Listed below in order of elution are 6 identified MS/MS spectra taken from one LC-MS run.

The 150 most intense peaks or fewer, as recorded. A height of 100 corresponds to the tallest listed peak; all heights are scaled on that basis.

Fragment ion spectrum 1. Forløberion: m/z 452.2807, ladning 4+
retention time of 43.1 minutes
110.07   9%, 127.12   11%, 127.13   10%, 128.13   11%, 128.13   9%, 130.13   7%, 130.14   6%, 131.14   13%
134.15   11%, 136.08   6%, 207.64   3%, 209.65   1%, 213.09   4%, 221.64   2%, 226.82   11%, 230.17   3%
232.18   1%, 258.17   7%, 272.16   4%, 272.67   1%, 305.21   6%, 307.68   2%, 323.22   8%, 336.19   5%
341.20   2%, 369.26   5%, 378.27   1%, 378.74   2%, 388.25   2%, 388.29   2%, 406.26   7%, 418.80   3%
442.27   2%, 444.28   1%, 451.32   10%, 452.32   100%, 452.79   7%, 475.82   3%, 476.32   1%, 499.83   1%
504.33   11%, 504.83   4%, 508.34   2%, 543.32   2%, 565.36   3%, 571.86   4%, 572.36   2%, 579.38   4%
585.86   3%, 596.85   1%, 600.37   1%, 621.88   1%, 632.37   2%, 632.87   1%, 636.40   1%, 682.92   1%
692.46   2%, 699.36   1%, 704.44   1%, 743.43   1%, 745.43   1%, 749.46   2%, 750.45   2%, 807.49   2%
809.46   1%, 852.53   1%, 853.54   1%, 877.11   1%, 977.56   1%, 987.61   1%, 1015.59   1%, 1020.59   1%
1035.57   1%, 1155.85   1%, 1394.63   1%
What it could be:
1) [TMTpro]-K[TMTpro]VNGYANK[TMTpro] (prob. 99%)
Peak identities: 565.36 y2, 636.40 y3, 369.26 b1^2+, 418.80 b2^2+, 475.82 b3^2+, 504.33 b4^2+, 585.86 b5^2+, 136.08 imm(Y), 305.21 cleaved tag, 127.12 tag reporter, 127.13 tag reporter, 128.13 tag reporter, 128.13 tag reporter, 130.13 tag reporter, 130.14 tag reporter, 131.14 tag reporter, 134.15 tag reporter, 476.32 b3^2+ iso1, 504.83 b4^2+ iso1

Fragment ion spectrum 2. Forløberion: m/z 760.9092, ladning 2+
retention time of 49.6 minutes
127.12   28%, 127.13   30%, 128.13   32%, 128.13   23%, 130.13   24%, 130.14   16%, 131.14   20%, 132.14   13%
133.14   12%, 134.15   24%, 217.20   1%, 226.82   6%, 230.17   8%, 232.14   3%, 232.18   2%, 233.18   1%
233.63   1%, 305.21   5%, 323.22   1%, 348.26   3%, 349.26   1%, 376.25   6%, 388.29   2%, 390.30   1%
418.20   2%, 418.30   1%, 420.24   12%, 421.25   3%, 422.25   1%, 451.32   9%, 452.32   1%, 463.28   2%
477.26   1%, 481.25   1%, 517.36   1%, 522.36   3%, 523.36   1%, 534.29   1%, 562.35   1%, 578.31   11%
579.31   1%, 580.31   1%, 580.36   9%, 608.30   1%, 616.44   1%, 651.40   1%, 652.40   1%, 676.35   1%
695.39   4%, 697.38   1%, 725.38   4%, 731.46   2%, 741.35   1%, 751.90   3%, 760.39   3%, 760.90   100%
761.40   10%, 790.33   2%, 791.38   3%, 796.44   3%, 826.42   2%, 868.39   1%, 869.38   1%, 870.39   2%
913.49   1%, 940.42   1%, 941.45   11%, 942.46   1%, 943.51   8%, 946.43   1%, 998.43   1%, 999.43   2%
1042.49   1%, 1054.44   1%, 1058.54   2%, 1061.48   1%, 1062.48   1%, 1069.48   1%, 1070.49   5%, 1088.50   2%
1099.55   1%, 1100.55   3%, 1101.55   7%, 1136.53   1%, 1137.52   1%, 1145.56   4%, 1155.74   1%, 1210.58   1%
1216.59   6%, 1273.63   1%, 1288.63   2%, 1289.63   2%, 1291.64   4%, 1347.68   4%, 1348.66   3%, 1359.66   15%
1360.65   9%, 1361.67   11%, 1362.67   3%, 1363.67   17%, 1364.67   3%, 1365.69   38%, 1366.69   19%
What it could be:
1) [TMTpro]-ASDFTDEK[TMTpro] (prob. 99%)
Peak identities: 451.32 y1, 580.36 y2, 695.39 y3, 796.44 y4, 943.51 y5, 1058.54 y6, 1145.56 y7, 376.25 b1, 463.28 b2, 578.31 b3, 725.38 b4, 826.42 b5, 941.45 b6, 1070.49 b7, 562.35 y2-H2O, 348.26 a1, 697.38 a4, 751.90 precursor-H2O^2+, 760.90 precursor^2+, 305.21 cleaved tag, 127.12 tag reporter, 127.13 tag reporter, 128.13 tag reporter, 128.13 tag reporter, 130.13 tag reporter, 130.14 tag reporter, 131.14 tag reporter, 132.14 tag reporter, 133.14 tag reporter, 134.15 tag reporter, 349.26 a1 iso1, 452.32 y1 iso1, 579.31 b3 iso1, 761.40 precursor^2+ iso1, 942.46 b6 iso1
Probably co-isolated: [TMTpro]-LVVDQEDADGR, 2+, precursor 760.90. Ions: 232.14 y2, 418.20 y4, 517.36 b2, 616.44 b3, 731.46 b4, 790.33 y7

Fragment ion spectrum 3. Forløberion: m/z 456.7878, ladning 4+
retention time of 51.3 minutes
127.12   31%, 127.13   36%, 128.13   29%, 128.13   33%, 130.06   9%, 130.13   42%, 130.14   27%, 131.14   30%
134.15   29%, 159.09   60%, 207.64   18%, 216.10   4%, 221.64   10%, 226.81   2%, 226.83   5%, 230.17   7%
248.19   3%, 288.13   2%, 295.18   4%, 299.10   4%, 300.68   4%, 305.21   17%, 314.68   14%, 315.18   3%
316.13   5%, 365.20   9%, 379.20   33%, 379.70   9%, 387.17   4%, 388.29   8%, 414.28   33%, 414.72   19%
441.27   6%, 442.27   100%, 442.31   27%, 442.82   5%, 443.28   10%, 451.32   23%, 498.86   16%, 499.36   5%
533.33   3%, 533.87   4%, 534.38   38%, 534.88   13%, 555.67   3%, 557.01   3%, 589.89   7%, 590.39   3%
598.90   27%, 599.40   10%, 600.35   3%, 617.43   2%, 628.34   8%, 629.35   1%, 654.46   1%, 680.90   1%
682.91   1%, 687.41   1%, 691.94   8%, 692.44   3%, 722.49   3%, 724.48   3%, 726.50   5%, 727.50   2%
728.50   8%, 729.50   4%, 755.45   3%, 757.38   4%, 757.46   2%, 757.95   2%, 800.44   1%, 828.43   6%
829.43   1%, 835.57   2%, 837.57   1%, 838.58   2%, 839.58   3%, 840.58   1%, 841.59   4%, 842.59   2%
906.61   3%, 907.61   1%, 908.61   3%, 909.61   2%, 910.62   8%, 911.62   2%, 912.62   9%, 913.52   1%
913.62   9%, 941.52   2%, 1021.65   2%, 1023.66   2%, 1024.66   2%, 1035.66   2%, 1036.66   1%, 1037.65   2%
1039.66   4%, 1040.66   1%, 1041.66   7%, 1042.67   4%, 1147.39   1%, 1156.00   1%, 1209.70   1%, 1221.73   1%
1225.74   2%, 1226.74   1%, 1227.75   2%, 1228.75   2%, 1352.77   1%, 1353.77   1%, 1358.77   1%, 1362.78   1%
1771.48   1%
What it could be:
1) [TMTpro]-HWEAIK[TMTpro]K[TMTpro] (prob. 99%)
Peak identities: 451.32 y1, 442.31 y2^2+, 498.86 y3^2+, 534.38 y4^2+, 598.90 y5^2+, 691.94 y6^2+, 442.27 b1, 221.64 b1^2+, 314.68 b2^2+, 379.20 b3^2+, 828.43 b4, 414.72 b4^2+, 941.52 b5, 687.41 b6^2+, 589.89 y5-H2O^2+, 414.28 a1, 600.35 a2, 800.44 a4, 913.52 a5, 288.13 internal WE-CO, 316.13 internal WE, 387.17 internal WEA, 617.43 internal AIK[TMTpro], 159.09 imm(W), 305.21 cleaved tag, 127.12 tag reporter, 127.13 tag reporter, 128.13 tag reporter, 128.13 tag reporter, 130.13 tag reporter, 130.14 tag reporter, 131.14 tag reporter, 134.15 tag reporter, 315.18 b2^2+ iso1, 379.70 b3^2+ iso1, 442.82 y2^2+ iso1, 443.28 b1 iso1, 499.36 y3^2+ iso1, 534.88 y4^2+ iso1, 590.39 y5-H2O^2+ iso1, 599.40 y5^2+ iso1, 692.44 y6^2+ iso1, 829.43 b4 iso1

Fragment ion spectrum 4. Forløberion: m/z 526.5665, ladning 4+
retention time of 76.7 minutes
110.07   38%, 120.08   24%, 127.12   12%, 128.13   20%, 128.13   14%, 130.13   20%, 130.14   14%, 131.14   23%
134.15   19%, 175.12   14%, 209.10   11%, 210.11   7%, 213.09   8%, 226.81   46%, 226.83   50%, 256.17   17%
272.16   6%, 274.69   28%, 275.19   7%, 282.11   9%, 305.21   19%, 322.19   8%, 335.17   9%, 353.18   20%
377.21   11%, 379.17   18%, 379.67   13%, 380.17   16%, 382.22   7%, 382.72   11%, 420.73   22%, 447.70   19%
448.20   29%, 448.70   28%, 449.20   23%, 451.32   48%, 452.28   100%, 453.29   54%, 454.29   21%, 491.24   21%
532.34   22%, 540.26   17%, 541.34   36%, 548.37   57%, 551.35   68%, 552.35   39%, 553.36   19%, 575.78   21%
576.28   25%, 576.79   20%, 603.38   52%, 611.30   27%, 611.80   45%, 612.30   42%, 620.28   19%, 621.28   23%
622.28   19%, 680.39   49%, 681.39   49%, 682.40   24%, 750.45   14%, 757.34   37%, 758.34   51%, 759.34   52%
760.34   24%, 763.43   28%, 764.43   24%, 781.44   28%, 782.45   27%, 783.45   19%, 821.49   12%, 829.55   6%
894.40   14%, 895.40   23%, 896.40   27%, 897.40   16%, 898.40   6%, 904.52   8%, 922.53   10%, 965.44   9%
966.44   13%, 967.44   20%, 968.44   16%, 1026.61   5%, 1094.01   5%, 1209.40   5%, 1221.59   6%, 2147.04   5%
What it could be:
1) [TMTpro]-GGIAFATPPGTPLAPK[TMTpro] (prob. 99%)
Peak identities: 451.32 y1, 548.37 y2, 274.69 y2^2+, 829.55 y5, 532.34 b3, 603.38 b4, 750.45 b5, 821.49 b6, 922.53 b7, 904.52 b7-H2O, 120.08 imm(F), 305.21 cleaved tag, 127.12 tag reporter, 128.13 tag reporter, 128.13 tag reporter, 130.13 tag reporter, 130.14 tag reporter, 131.14 tag reporter, 134.15 tag reporter, 275.19 y2^2+ iso1
Probably co-isolated: [TMTpro]-FVETVAALAHHEGMGAR, 4+, precursor 525.78. Ions: 175.12 y1, 491.24 y5, 551.35 b2, 620.28 y6, 680.39 b3, 757.34 y7, 781.44 b4, 894.40 y8, 965.44 y9

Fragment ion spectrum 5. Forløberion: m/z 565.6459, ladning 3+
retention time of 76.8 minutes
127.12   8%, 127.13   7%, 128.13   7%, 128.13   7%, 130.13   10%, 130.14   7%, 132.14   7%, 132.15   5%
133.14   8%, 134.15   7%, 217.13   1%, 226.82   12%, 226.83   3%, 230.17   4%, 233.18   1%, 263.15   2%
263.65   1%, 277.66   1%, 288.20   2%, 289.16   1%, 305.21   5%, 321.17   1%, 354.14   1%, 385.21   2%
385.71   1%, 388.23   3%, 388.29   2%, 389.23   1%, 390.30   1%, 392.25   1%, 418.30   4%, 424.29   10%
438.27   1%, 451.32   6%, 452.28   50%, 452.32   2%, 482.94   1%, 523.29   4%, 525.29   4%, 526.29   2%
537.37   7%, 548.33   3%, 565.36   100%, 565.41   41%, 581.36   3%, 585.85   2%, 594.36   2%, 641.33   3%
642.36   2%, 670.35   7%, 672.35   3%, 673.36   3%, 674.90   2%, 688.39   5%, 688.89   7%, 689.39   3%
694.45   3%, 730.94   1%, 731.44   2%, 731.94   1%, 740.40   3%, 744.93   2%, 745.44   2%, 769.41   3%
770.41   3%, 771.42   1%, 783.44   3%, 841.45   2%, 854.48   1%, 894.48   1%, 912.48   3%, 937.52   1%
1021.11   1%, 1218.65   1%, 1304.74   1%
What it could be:
1) [TMTpro]-SMFLATVSHELR (prob. 99%)
Peak identities: 288.20 y2, 277.66 y4^2+, 641.33 y5, 321.17 y5^2+, 740.40 y6, 841.45 y7, 912.48 y8, 392.25 b1, 523.29 b2, 670.35 b3, 783.44 b4, 854.48 b5, 894.48 y8-H2O, 642.36 a3, 305.21 cleaved tag, 127.12 tag reporter, 127.13 tag reporter, 128.13 tag reporter, 128.13 tag reporter, 130.13 tag reporter, 130.14 tag reporter, 132.14 tag reporter, 132.15 tag reporter, 133.14 tag reporter, 134.15 tag reporter
Probably co-isolated: [TMTpro]-TAELRPLTMGLPFHVNR, 4+, precursor 564.82. Ions: 289.16 y2, 388.23 y3, 525.29 y4, 672.35 y5, 769.41 y6

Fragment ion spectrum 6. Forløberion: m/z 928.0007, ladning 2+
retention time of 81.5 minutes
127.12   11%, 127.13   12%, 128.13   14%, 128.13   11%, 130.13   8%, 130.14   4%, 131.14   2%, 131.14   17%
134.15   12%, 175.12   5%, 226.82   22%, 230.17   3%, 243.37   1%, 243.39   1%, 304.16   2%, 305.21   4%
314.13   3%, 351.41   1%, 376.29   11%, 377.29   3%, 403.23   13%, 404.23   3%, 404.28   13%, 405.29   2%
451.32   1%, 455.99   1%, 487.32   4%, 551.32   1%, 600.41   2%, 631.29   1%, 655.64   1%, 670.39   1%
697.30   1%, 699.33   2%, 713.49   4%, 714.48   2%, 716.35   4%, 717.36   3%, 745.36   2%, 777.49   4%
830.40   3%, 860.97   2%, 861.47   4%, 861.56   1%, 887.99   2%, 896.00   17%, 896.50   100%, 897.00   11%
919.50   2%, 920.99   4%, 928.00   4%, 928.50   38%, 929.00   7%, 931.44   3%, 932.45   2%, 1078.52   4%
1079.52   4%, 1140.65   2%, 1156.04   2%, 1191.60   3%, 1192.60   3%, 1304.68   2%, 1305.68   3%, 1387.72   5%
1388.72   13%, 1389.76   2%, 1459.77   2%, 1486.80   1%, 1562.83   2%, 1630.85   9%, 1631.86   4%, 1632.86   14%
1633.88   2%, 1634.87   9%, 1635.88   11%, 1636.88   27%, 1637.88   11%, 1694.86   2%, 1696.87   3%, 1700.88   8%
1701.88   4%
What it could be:
1) [TMTpro]-VM[Oxidation]LLFTNPTDVER (prob. 99%)
Peak identities: 175.12 y1, 304.16 y2, 403.23 y3, 716.35 y6, 830.40 y7, 931.44 y8, 1078.52 y9, 1191.60 y10, 1304.68 y11, 404.28 b1, 551.32 b2, 777.49 b4, 699.33 y6-NH3, 1387.72 y12-CH4SO, 487.32 b2-CH4SO, 600.41 b3-CH4SO, 713.49 b4-CH4SO, 376.29 a1, 896.00 precursor-CH4SO^2+, 928.00 precursor^2+, 305.21 cleaved tag, 127.12 tag reporter, 127.13 tag reporter, 128.13 tag reporter, 128.13 tag reporter, 130.13 tag reporter, 130.14 tag reporter, 131.14 tag reporter, 131.14 tag reporter, 134.15 tag reporter, 377.29 a1 iso1, 404.23 y3 iso1, 405.29 b1 iso1, 717.36 y6 iso1, 932.45 y8 iso1, 1079.52 y9 iso1, 1192.60 y10 iso1, 1305.68 y11 iso1

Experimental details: The protease used was trypsin. Source instrument: Orbitrap Fusion Lumos.